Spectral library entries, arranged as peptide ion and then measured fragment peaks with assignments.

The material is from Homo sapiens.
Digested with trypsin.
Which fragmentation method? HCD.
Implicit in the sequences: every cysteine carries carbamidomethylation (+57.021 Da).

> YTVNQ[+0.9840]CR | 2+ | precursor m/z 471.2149
[101.072, 6]
[102.056, 22]
[110.072, 12]
[112.077, 9]
[113.061, 25]
[119.050, 6]
[120.082, 21]
[129.103, 39]
[130.087, 28]
[133.044, 15] (imm C(cam))
[136.077, 100] (imm Y)
[139.051, 5]
[147.114, 47]
[155.082, 7]
[158.093, 5] (y1-NH3)
[165.104, 9]
[171.077, 6]
[173.130, 9]
[175.120, 22] (y1)
[181.062, 27]
[183.114, 2]
[185.056, 6]
[192.103, 47]
[199.072, 25]
[199.181, 6]
[201.125, 6]
[202.087, 6]
[210.089, 6]
[217.083, 11]
[227.068, 26]
[227.177, 6]
[230.082, 6]
[237.125, 39] (a2)
[244.131, 4]
[245.078, 22]
[246.182, 14]
[247.109, 20] (b2-H2O)
[265.120, 16] (b2)
[289.134, 5]
[290.115, 9]
[307.145, 57]
[308.108, 12]
[310.633, 3]
[318.125, 6] (y2-NH3)
[335.151, 20] (y2)
[342.095, 12]
[378.161, 32]
[453.127, 5]
[454.215, 39]
[464.195, 8] (y3)
[536.178, 5]
[545.754, 6]
[554.191, 7]
[561.210, 9] (y4-NH3)
[565.248, 20]
[578.238, 38] (y4)
[583.258, 12]
[660.278, 3] (y5-NH3)
[677.307, 66] (y5)
[697.335, 7]
[698.281, 17]
[778.355, 29] (y6)
[788.338, 8]
[813.314, 4]
Assignment confidence: 98%

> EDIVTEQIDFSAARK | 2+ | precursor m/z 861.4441
[101.072, 17] (imm Q)
[102.056, 13] (a1)
[126.092, 19]
[129.103, 15] (y1-H2O)
[147.114, 14] (y1)
[173.130, 15] (int(VT-CO))
[175.120, 25]
[185.166, 49] (int(IV-CO))
[201.125, 32] (int(VT))
[213.161, 29] (int(IV))
[215.140, 13]
[227.067, 24] (b2-H2O)
[229.119, 10] (int(DI))
[231.099, 12] (int(TE))
[244.094, 37]
[245.078, 100] (b2)
[246.157, 20]
[259.094, 9]
[282.182, 15]
[312.156, 31]
[330.166, 15] (a3)
[340.152, 27] (b3-H2O)
[341.220, 45]
[343.163, 21]
[358.162, 92] (b3)
[359.242, 22]
[411.227, 15]
[429.238, 12] (int(DIVT))
[439.224, 10] (b4-H2O)
[445.289, 11] (y4)
[450.272, 13]
[456.246, 24]
[457.238, 20]
[458.310, 12]
[527.322, 9]
[532.324, 24] (y5)
[540.269, 21] (b5-H2O)
[555.315, 15]
[559.358, 24]
[582.804, 9] (y10^2)
[630.395, 26]
[633.331, 27] (y11^2)
[669.313, 11] (b6-H2O)
[679.393, 59] (y6)
[682.866, 26] (y12^2)
[731.447, 28]
[739.405, 21] (y13^2)
[785.425, 9]
[794.419, 57] (y7)
[832.494, 38]
[852.440, 29] (parent-H2O^2)
[907.502, 44] (y8)
[990.568, 16]
[991.566, 20]
[1018.545, 12] (y9-NH3)
[1035.564, 42] (y9)
[1107.577, 10]
[1146.594, 11] (y10-H2O)
[1162.600, 9]
[1163.617, 21]
[1164.609, 42] (y10)
[1234.642, 10]
[1265.652, 79] (y11)
[1364.717, 17] (y12)
Assignment confidence: 99%